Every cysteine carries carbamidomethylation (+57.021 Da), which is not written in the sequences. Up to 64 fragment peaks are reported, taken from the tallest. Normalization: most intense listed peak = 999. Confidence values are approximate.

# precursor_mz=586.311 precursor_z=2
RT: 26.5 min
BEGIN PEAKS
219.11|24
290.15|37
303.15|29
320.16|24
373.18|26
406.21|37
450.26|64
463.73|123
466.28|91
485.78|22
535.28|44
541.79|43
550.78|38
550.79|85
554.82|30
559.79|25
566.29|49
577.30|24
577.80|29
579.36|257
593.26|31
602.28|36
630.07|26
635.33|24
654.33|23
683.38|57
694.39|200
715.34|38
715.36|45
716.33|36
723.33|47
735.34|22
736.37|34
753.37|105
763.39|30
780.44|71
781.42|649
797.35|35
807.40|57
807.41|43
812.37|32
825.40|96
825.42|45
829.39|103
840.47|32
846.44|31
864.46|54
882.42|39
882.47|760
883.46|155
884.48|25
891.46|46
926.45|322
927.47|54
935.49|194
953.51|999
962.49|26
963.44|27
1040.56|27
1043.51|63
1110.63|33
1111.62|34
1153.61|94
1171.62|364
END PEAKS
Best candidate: AFATSDIYRK
Probability correct: 0.99
Monoisotopic mass: 1170.6033 Da; Cleavages seen: 7 of 9; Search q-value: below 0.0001; Order not shown by the fragments: Y8-K10
Ion assignments: y3 at 466.28; y4 at 579.36; y5 at 694.39; y6 at 781.42; y7 at 882.47; y8 at 953.51; y9 2+ at 550.79; b2 at 219.11; b3 at 290.15; b6 at 593.26; y7-H2O at 864.46; y8-H2O at 935.49; y9-H2O 2+ at 541.79; b4-H2O at 373.18; precursor-H2O 2+ at 577.30; precursor-NH3 2+ at 577.80; precursor at 1171.62; FAT internal at 320.16

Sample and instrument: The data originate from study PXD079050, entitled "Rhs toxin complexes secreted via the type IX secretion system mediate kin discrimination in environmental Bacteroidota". This one is from Chryseobacterium nematophagum. The proteins had been digested by trypsin. Acquisition was done on timsTOF HT.